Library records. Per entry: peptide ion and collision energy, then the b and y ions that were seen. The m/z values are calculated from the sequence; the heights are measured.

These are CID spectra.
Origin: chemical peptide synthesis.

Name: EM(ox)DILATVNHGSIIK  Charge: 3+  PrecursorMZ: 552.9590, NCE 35
576.8404 | 100% [y11++]; 520.2984 | 51% [y10++]; 690.8959 | 26% [y13++]; 484.7798 | 14% [y9++]; 633.3824 | 6% [y12++]; 460.3130 | 6% [y4+]; 434.2560 | 6% [y8++]; 259.1708 | 4% [y5++]
517.3344 | 1% [y5+]; 384.7218 | 1% [y7++]; 260.1969 | 1% [y2+]; 768.4363 | 1% [y7+]; 505.1963 | 1% [b4+]; 327.7003 | 1% [y6++]; 654.3933 | 1% [y6+]; 570.7713 | 1% [b10++]
277.0853 | 1% [b2+]; 764.4136 | 1% [y14++]; 599.2820 | 1% [b11++]; 699.3401 | 1% [b13++]; 689.3174 | 1% [b6+]; 618.2803 | 1% [b5+]; 755.8821 | 1% [b14++]; 968.5524 | 1% [y9+]
790.3651 | 1% [b7+]; 867.5047 | 1% [y8+]; 642.7981 | 1% [b12++]; 392.1122 | 1% [b3+]; 1380.7845 | 1% [y13+]; 889.4335 | 1% [b8+]; 1039.5895 | 1% [y10+]; 187.1441 | 1% [y3++]

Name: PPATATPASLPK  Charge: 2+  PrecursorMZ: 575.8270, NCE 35
527.3006 | 100% [y11++]; 907.4883 | 72% [b10+]; 244.1656 | 68% [y2+]; 885.5040 | 34% [y9+]; 612.3715 | 28% [y6+]; 956.5411 | 27% [y10+]; 1053.5939 | 24% [y11+]; 713.4192 | 22% [y7+]
784.4564 | 22% [y8+]; 539.2824 | 16% [b6+]; 794.4043 | 15% [b9+]; 367.1976 | 10% [b4+]; 438.2347 | 8% [b5+]; 707.3723 | 8% [b8+]; 266.1499 | 7% [b3+]; 357.2133 | 6% [y7++]
357.2496 | 6% [y3+]; 444.2816 | 4% [y4+]; 195.1128 | 3% [b2+]; 636.3351 | 3% [b7+]; 515.3188 | 1% [y5+]; 478.7742 | 1% [y10++]; 443.2556 | 1% [y9++]; 1004.5411 | 1% [b11+]
306.6894 | 1% [y6++]

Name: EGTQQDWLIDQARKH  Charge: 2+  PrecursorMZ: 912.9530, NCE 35
639.3685 | 100% [y5+]; 835.4183 | 86% [b14++]; 1166.6429 | 73% [y9+]; 754.3954 | 53% [y6+]; 848.4317 | 41% [y14++]; 867.4796 | 35% [y7+]; 1186.5375 | 34% [b10+]; 641.3386 | 30% [y10++]
845.3424 | 29% [b7+]; 1669.8292 | 23% [b14+]; 659.2631 | 18% [b6+]; 980.5636 | 18% [y8+]; 1071.5105 | 13% [b9+]; 819.9210 | 12% [y13++]; 1281.6698 | 11% [y10+]; 771.3708 | 10% [b13++]
958.4265 | 10% [b8+]; 1541.7343 | 9% [b13+]; 511.3099 | 6% [y4+]; 440.2728 | 6% [y3+]; 583.8251 | 6% [y9++]; 416.1776 | 3% [b4+]; 1409.7284 | 3% [y11+]; 1385.6332 | 2% [b12+]
544.2361 | 2% [b5+]; 1314.5961 | 2% [b11+]; 284.1717 | 2% [y2+]; 705.3679 | 1% [y11++]; 769.3972 | 1% [y12++]; 434.2434 | 1% [y7++]; 1537.7870 | 1% [y12+]

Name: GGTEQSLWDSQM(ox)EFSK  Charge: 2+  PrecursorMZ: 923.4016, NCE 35
1173.4882 | 100% [y9+]; 894.8909 | 91% [y15++]; 987.4088 | 67% [y8+]; 859.3945 | 35% [b8+]; 872.3818 | 33% [y7+]; 1373.6042 | 30% [y11+]; 1286.5721 | 25% [y10+]; 657.2913 | 18% [y5+]
1612.6584 | 15% [b14+]; 673.3151 | 15% [b7+]; 974.4214 | 13% [b9+]; 785.3498 | 12% [y6+]; 510.2558 | 10% [y4+]; 381.2133 | 10% [y3+]; 1699.6904 | 8% [b15+]; 751.3350 | 7% [y12++]
1189.5120 | 7% [b11+]; 1465.5900 | 7% [b13+]; 815.8563 | 5% [y13++]; 473.1991 | 5% [b5+]; 1336.5474 | 5% [b12+]; 1061.4534 | 5% [b10+]; 866.3802 | 5% [y14++]; 1501.6627 | 4% [y12+]
560.2311 | 4% [b6+]; 345.1405 | 3% [b4+]; 687.3057 | 1% [y11++]; 1630.7053 | 1% [y13+]; 587.2477 | 1% [y9++]

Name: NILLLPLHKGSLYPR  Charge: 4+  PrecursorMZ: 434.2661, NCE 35
465.2820 | 100% [y12+++]; 228.1343 | 76% [b2+]; 584.3353 | 40% [y10++]; 640.8773 | 30% [y11++]; 427.5873 | 22% [y11+++]; 341.2183 | 16% [b3+]; 540.6714 | 15% [y14+++]; 479.2669 | 9% [y8++]
272.1717 | 8% [y2+]; 454.3024 | 8% [b4+]; 535.8089 | 7% [y9++]; 567.3865 | 5% [b5+]; 550.3530 | 3% [b10++]; 697.4194 | 3% [y12++]; 410.7374 | 2% [y7++]; 488.2975 | 2% [b13+++]
346.6899 | 1% [y6++]; 692.3726 | 1% [y6+]; 520.6484 | 1% [b14+++]; 175.1190 | 1% [y1+]; 348.2306 | 1% [b9+++]; 593.8690 | 1% [b11++]; 521.8422 | 1% [b9++]; 664.4392 | 1% [b6+]
548.3191 | 1% [y4+]; 218.1212 | 1% [y3++]; 274.1607 | 1% [y7+++]; 274.6632 | 1% [y4++]; 435.2350 | 1% [y3+]; 318.1792 | 1% [y5++]; 457.7947 | 1% [b8++]; 635.3511 | 1% [y5+]
650.4110 | 1% [b12++]; 780.4691 | 1% [b14++]; 367.2377 | 1% [b10+++]; 820.4676 | 1% [y7+]; 731.9427 | 1% [b13++]; 777.5233 | 1% [b7+]; 1042.6771 | 1% [b9+]; 810.5034 | 1% [y14++]
1167.6633 | 1% [y10+]

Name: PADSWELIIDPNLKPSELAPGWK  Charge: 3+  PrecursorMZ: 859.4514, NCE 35
718.8984 | 100% [y13++]; 984.5149 | 32% [y9+]; 832.9540 | 29% [y15++]; 1010.5593 | 27% [y18++]; 946.0380 | 26% [y17++]; 889.4960 | 24% [y16++]; 1140.5571 | 22% [b10+]; 1204.6284 | 19% [y21++]
776.4119 | 14% [y14++]; 912.4462 | 13% [b8+]; 799.3621 | 12% [b7+]; 1103.5990 | 12% [y19++]; 487.2664 | 9% [y4+]; 1025.5303 | 8% [b9+]; 1147.1150 | 8% [y20++]; 686.2780 | 6% [b6+]
800.4301 | 6% [y7+]; 557.2354 | 6% [b5+]; 1240.1470 | 5% [y22++]; 1112.6099 | 4% [y10+]; 558.3035 | 3% [y5+]; 284.1241 | 3% [b3+]; 1436.7897 | 3% [y13+]; 1122.5809 | 3% [b21++]
1464.7369 | 2% [b13+]; 371.1561 | 2% [b4+]; 613.3506 | 2% [y11++]; 1045.5438 | 2% [b19++]; 492.7611 | 2% [y9++]; 671.3875 | 2% [y6+]; 670.3721 | 2% [y12++]; 1351.6528 | 1% [b12+]
887.4622 | 1% [y8+]; 1225.6940 | 1% [y11+]; 845.4460 | 1% [b15++]; 953.4833 | 1% [b17++]; 1551.8165 | 1% [y14+]; 888.9620 | 1% [b16++]; 333.1921 | 1% [y2+]; 1592.8319 | 1% [b14+]
390.2136 | 1% [y3+]; 1339.7368 | 1% [y12+]; 1094.0702 | 1% [b20++]; 1664.9006 | 1% [y15+]; 1237.6100 | 1% [b11+]; 336.1974 | 1% [y6++]; 444.2347 | 1% [y8++]; 1777.9847 | 1% [y16+]
244.1368 | 1% [y4++]; 1689.8846 | 1% [b15+]

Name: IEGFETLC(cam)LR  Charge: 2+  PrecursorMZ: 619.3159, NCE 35
995.4979 | 100% [y8+]; 791.4080 | 51% [y6+]; 662.3654 | 35% [y5+]; 448.2337 | 30% [y3+]; 243.1339 | 25% [b2+]; 561.3177 | 18% [y4+]; 562.7739 | 11% [y9++]; 447.2238 | 10% [b4+]
576.2664 | 10% [b5+]; 300.1554 | 9% [b3+]; 938.4764 | 9% [y7+]; 790.3981 | 8% [b7+]; 288.2030 | 5% [y2+]; 1124.5405 | 5% [y9+]; 677.3141 | 4% [b6+]; 1063.5128 | 4% [b9+]
498.2526 | 2% [y8++]; 950.4288 | 2% [b8+]; 175.1190 | 1% [y1+]; 396.2076 | 1% [y6++]; 469.7419 | 1% [y7++]

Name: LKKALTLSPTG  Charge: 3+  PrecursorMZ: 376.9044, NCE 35
527.3370 | 100% [b10++]; 428.2867 | 5% [b8++]; 476.8131 | 4% [b9++]; 277.7049 | 3% [b5++]; 361.1718 | 2% [y4+]; 441.3184 | 2% [b4+]; 328.2287 | 2% [b6++]; 554.4025 | 1% [b5+]
242.1863 | 1% [b2+]; 384.7707 | 1% [b7++]; 274.1397 | 1% [y3+]; 177.0870 | 1% [y2+]; 655.4501 | 1% [b6+]; 508.3109 | 1% [y10++]; 370.2813 | 1% [b3+]; 221.1628 | 1% [b4++]
855.5662 | 1% [b8+]; 474.2558 | 1% [y5+]; 768.5342 | 1% [b7+]; 444.2635 | 1% [y9++]; 575.3035 | 1% [y6+]; 688.3876 | 1% [y7+]; 952.6190 | 1% [b9+]

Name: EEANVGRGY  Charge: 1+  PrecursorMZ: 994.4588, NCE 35
736.3737 | 100% [y7+]; 865.4163 | 43% [y8+]; 756.3635 | 24% [b7+]; 813.3849 | 10% [b8+]; 551.2936 | 5% [y5+]; 665.3365 | 4% [y6+]; 543.2409 | 4% [b5+]; 452.2252 | 2% [y4+]
444.1725 | 1% [b4+]; 600.2624 | 1% [b6+]; 395.2037 | 1% [y3+]; 330.1296 | 1% [b3+]

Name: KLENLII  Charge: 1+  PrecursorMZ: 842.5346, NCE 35
711.4399 | 100% [b6+]; 598.3559 | 26% [b5+]; 371.2289 | 4% [b3+]; 485.2718 | 3% [b4+]; 714.4396 | 1% [y6+]; 601.3555 | 1% [y5+]; 242.1863 | 1% [b2+]; 358.2700 | 1% [y3+]
472.3130 | 1% [y4+]; 245.1860 | 1% [y2+]

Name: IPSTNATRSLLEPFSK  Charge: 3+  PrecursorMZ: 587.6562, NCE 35
824.4387 | 100% [y15++]; 775.9123 | 92% [y14++]; 732.3963 | 15% [y13++]; 681.8724 | 11% [y12++]; 720.3926 | 10% [y6+]; 521.2880 | 9% [b10++]; 478.2660 | 9% [y4+]; 624.8510 | 6% [y11++]
642.3513 | 5% [b12++]; 211.1441 | 5% [b2+]; 464.7460 | 4% [b9++]; 607.3086 | 3% [y5+]; 807.9279 | 3% [b15++]; 833.4767 | 2% [y7+]; 764.4119 | 2% [b14++]; 577.8300 | 2% [b11++]
417.2420 | 2% [y7++]; 538.8086 | 2% [y9++]; 928.4847 | 1% [b9+]; 513.2667 | 1% [b5+]; 234.1448 | 1% [y2+]; 399.2238 | 1% [b4+]; 920.5088 | 1% [y8+]; 685.3515 | 1% [b7+]
381.2133 | 1% [y3+]; 421.2299 | 1% [b8++]; 1041.5687 | 1% [b10+]; 298.1761 | 1% [b3+]; 1283.6954 | 1% [b12+]; 690.8777 | 1% [b13++]; 1154.6528 | 1% [b11+]; 360.7000 | 1% [y6++]
589.3324 | 1% [y10++]; 1248.6947 | 1% [y11+]; 304.1579 | 1% [y5++]; 841.4526 | 1% [b8+]; 1076.6099 | 1% [y9+]

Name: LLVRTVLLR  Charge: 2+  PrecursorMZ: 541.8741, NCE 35
908.6292 | 100% [b8+]; 795.5451 | 61% [b7+]; 601.4032 | 48% [y5+]; 175.1190 | 38% [y1+]; 682.4610 | 24% [b6+]; 500.3555 | 21% [y4+]; 227.1754 | 19% [b2+]; 482.3449 | 16% [b4+]
428.7900 | 11% [y7++]; 401.2871 | 10% [y3+]; 583.3926 | 10% [b5+]; 485.3320 | 9% [y8++]; 288.2030 | 7% [y2+]; 379.2558 | 5% [y6++]; 326.2438 | 3% [b3+]; 341.7342 | 3% [b6++]
398.2762 | 3% [b7++]; 757.5043 | 2% [y6+]; 856.5727 | 2% [y7+]; 301.2052 | 1% [y5++]; 969.6567 | 1% [y8+]; 292.2000 | 1% [b5++]

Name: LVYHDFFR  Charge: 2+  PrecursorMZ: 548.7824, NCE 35
442.7061 | 100% [y6++]; 884.4050 | 40% [y6+]; 721.3416 | 24% [y5+]; 584.2827 | 23% [y4+]; 361.1745 | 15% [y5++]; 492.2403 | 14% [y7++]; 469.2558 | 10% [y3+]; 628.3090 | 6% [b5+]
213.1598 | 5% [b2+]; 513.2820 | 5% [b4+]; 922.4457 | 2% [b7+]; 376.2231 | 2% [b3+]; 322.1874 | 1% [y2+]; 775.3774 | 1% [b6+]; 175.1190 | 1% [y1+]; 983.4734 | 1% [y7+]
461.7265 | 1% [b7++]; 257.1446 | 1% [b4++]; 388.1923 | 1% [b6++]